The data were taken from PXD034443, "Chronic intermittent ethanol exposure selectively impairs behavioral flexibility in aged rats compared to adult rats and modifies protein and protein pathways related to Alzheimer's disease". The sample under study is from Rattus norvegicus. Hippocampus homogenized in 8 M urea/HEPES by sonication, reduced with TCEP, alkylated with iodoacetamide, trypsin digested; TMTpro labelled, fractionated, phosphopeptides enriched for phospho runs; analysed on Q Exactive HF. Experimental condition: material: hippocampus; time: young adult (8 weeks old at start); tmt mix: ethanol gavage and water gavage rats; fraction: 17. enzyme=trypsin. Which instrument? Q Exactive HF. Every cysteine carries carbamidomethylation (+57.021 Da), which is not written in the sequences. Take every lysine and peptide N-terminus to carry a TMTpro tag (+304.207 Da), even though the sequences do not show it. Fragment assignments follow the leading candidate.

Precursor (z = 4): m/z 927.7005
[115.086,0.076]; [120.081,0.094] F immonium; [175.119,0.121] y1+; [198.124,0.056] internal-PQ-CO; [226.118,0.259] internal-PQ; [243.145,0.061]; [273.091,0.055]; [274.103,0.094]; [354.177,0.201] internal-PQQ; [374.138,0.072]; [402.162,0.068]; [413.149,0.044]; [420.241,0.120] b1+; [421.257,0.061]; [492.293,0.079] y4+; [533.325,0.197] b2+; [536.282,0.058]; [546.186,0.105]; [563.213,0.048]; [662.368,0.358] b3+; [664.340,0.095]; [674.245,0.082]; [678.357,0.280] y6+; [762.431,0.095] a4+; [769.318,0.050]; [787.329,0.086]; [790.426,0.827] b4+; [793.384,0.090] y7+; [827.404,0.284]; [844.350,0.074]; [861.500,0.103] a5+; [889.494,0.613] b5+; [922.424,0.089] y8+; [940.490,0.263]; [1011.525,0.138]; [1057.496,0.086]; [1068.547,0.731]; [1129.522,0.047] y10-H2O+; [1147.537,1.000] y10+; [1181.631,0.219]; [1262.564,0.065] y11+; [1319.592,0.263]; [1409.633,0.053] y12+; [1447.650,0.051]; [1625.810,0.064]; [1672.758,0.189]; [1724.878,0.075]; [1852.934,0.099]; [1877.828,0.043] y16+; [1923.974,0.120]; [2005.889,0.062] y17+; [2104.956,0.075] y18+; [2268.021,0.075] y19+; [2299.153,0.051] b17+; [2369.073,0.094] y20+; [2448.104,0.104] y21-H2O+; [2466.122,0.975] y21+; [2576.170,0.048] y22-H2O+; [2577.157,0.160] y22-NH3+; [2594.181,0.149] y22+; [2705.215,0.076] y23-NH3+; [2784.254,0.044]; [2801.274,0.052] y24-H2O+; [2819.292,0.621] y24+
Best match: DIEQVPQQPTYVQALFDFDPQEDGELGFR + a sodium ion in place of a proton (+21.982 Da) (site open) [90%]
Taxon: Rattus norvegicus